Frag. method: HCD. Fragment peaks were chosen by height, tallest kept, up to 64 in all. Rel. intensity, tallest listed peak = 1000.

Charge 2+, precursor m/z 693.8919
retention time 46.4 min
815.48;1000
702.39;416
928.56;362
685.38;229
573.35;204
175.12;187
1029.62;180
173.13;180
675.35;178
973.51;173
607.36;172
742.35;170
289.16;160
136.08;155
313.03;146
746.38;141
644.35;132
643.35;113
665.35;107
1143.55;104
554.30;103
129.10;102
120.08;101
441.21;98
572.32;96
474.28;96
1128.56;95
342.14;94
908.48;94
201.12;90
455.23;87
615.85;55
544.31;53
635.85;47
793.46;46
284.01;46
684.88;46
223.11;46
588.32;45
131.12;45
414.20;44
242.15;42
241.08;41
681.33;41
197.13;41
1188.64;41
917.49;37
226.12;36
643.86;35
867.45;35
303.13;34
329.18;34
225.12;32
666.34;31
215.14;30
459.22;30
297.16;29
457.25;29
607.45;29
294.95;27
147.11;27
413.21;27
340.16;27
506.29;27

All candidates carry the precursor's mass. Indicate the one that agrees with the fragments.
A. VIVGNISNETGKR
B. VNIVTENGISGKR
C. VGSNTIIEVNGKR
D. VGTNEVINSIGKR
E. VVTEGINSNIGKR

C, peptide VGSNTIIEVNGKR. Matches among the b and y ions: 2 for A, 2 for B, 11 for C, 3 for D and 3 for E.

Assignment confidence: 0.99
Peak identities: y1 at 175.12, y4 at 474.28, y5 at 573.35, y6 at 702.39, y7 at 815.48, y8 at 928.56, y9 at 1029.62, y11^2 at 615.85, y12^2 at 644.35, b5 at 459.22, b7 at 685.38, y4-NH3 at 457.25, y12-NH3^2 at 635.85, b3-H2O at 226.12, b4-H2O at 340.16, b5-H2O at 441.21, b6-H2O at 554.30, a2 at 129.10, prec-H2O^2 at 684.88, int. TI-H2O at 197.13, int. TI at 215.14, int. SNT at 303.13, int. NTI at 329.18